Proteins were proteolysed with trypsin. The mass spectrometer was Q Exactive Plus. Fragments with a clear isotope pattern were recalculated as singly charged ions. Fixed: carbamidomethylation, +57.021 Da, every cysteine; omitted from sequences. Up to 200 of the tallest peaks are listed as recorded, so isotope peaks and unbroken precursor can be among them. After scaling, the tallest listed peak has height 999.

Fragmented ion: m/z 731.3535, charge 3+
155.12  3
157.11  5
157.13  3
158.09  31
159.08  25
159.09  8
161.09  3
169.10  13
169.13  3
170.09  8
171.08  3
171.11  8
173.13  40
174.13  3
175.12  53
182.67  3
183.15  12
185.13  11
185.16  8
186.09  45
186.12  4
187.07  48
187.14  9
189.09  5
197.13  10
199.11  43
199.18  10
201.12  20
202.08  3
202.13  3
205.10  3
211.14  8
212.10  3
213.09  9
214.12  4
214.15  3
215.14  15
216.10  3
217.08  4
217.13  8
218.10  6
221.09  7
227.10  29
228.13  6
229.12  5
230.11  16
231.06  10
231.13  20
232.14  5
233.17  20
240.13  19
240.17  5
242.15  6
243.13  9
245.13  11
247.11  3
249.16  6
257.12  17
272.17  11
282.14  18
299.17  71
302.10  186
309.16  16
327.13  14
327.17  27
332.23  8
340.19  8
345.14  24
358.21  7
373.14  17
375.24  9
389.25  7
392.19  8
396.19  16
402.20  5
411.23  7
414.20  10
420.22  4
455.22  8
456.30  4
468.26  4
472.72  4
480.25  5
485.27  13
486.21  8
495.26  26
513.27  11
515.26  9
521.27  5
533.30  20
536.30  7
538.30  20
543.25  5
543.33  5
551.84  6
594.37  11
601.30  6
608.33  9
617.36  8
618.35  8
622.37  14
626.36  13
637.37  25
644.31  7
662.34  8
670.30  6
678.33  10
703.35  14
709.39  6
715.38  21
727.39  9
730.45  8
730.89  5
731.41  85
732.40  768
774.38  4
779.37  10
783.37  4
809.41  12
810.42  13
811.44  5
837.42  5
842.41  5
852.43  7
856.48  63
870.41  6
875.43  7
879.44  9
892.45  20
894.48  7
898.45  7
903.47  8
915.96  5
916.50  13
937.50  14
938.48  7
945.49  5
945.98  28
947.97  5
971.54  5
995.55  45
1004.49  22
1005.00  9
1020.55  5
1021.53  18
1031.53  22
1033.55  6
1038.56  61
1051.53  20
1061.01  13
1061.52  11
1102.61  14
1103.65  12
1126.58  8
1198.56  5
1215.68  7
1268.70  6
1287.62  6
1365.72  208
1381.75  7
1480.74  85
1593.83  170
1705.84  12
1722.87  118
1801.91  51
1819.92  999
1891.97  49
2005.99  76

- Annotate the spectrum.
  157.11 y_1-18; 158.09 y_1-17; 159.08 a_2; 169.10 int(AP); 173.13 int(LS-28); 174.13 int(LS-28) isotope; 175.12 y_1; 187.07 b_2; 199.11 int(PE-28); 201.12 int(LS); 202.13 int(LS) isotope; 215.14 int(EL-28); 227.10 int(PE); 229.12 int(LD); 231.06 int(DD); 243.13 int(EL); 245.13 y_2-17; 302.10 b_3; 340.19 int(PEL); 345.14 a_4; 373.14 b_4; 411.23 int(APEL); 420.22 y_4; 455.22 int(PELD); 533.30 y_5; 809.41 y_7; 945.98 y_17(2+); 1061.01 y_19(2+); 1365.72 y_12; 1480.74 y_13; 1593.83 y_14; 1705.84 y_15-17; 1722.87 y_15; 1801.91 y_16-18; 1819.92 y_16; 2005.99 y_18

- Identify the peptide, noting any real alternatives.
  ADDAPELDGTRLEFELSASR (high, 99%)

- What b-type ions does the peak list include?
  b2, b3 and b4.

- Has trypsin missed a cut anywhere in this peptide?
  1, after R11.